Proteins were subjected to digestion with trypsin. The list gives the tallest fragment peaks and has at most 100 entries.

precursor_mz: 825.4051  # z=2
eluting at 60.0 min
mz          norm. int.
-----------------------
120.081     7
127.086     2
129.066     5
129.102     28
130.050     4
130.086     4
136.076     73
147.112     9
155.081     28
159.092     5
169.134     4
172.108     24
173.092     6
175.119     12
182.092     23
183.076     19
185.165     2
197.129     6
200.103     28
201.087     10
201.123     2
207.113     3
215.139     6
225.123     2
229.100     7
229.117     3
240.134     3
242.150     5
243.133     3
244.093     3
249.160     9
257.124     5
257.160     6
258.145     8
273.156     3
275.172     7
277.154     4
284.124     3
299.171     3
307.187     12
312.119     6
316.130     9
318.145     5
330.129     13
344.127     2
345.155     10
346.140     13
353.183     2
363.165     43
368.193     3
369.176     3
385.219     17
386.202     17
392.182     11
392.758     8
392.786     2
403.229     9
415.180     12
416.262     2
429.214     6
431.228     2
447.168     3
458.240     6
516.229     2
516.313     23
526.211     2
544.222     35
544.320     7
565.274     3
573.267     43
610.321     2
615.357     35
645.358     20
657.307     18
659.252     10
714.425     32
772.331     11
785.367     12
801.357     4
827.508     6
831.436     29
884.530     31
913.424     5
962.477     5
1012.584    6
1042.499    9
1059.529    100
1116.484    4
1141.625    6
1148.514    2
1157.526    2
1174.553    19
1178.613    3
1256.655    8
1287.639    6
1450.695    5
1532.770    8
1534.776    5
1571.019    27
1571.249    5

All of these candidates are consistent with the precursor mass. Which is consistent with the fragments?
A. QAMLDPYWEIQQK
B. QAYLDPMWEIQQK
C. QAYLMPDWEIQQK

(B)
How many b and y ions does each candidate match? 8 for A, 13 for B and 11 for C.

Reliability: very high, 99%
Explained peaks: y1 147.112 | y2 275.172 | y3 403.229 | y4 516.313 | y5 645.358 | y6 831.436 | y7 962.477 | y8 1059.529 | y9 1174.553 | y10 1287.639 | y11 1450.695 | b2 200.103 | b3 363.165 | y1-H2O 129.102 | y1-NH3 130.086 | y2-H2O 257.160 | y2-NH3 258.145 | y3-H2O 385.219 | y3-NH3 386.202 | y8-NH3 1042.499 | y9-NH3 1157.526 | b2-H2O 182.092 | b2-NH3 183.076 | b3-H2O 345.155 | b3-NH3 346.140 | b4-H2O 458.240 | b5-H2O 573.267 | b7-H2O 801.357 | b9-H2O 1116.484 | a2 172.108 | internal-LD-CO 201.123 | internal-EI-CO 215.139 | internal-EI-H2O 225.123 | internal-PM 229.100 | internal-LD 229.117 | internal-IQ 242.150 | internal-EI 243.133 | internal-YL-CO 249.160 | internal-QQ 257.124 | internal-YL 277.154 | internal-WE 316.130 | internal-DPM 344.127 | internal-YLD 392.182 | internal-PMW 415.180 | internal-WEI 429.214 | internal-MWE 447.168 | internal-PMWE 544.222 | internal-PMWEI 657.307 | internal-PMWEIQ 785.367 | immonium Y 136.076 | immonium W 159.092
Likely interfering peptide: EAEIGGLSGKFEDEQGLVAQLQR/3 at m/z 825.42, with y1 175.119 | b2 201.087 | b3 330.129 | y3 416.262 | y4 544.320 | y5 615.357 | y6 714.425 | y7 827.508 | y8 884.530 | y9 1012.584 | y10 1141.625 | y11 1256.655 | y13 1532.770